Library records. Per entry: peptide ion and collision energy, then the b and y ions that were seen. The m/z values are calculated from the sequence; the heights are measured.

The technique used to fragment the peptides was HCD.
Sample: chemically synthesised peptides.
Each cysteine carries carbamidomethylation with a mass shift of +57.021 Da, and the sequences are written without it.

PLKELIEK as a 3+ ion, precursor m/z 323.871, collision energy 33
147.1128 100 y1
170.1232 4 b3^2+
211.1441 33 b2
234.6445 7 b4^2+
276.1554 91 y2
291.1865 5 b5^2+
339.2391 18 b3
380.2342 9 y6^2+
389.2395 53 y3
436.7762 2 y7^2+
468.2816 47 b4
502.3235 20 y4
581.3657 13 b5
631.3661 31 y5
759.4611 16 y6

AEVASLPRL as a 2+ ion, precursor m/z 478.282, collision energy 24
132.1019 4 y1
201.0870 73 b2
300.1554 38 b3
328.7081 2 y6^2+
371.1925 10 b4
378.2423 14 y7^2+
385.2558 26 y3
442.7636 1 y8^2+
458.2245 2 b5
498.3398 13 y4
571.3086 1 b6
585.3719 72 y5
656.4090 100 y6
755.4774 66 y7

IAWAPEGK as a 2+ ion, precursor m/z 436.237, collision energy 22
185.1284 49 b2
204.1343 5 y2
344.1767 26 y6^2+
371.2078 8 b3
379.6952 4 y7^2+
430.2296 37 y4
442.2449 5 b4
501.2667 26 y5
687.3461 100 y6
758.3832 34 y7

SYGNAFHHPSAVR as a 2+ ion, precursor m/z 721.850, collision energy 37
175.1190 24 y1
251.1026 12 b2
274.1874 3 y2
308.1241 6 b3
333.6877 5 y6^2+
402.2172 6 y7^2+
432.2565 5 y4
493.2041 9 b5
529.3093 100 y5
596.8021 4 y11^2+
666.3682 56 y6
678.3338 4 y12^2+
777.3315 5 b7
803.4271 35 y7
914.3904 5 b8
950.4955 21 y8
1021.5327 9 y9
1192.5970 11 y11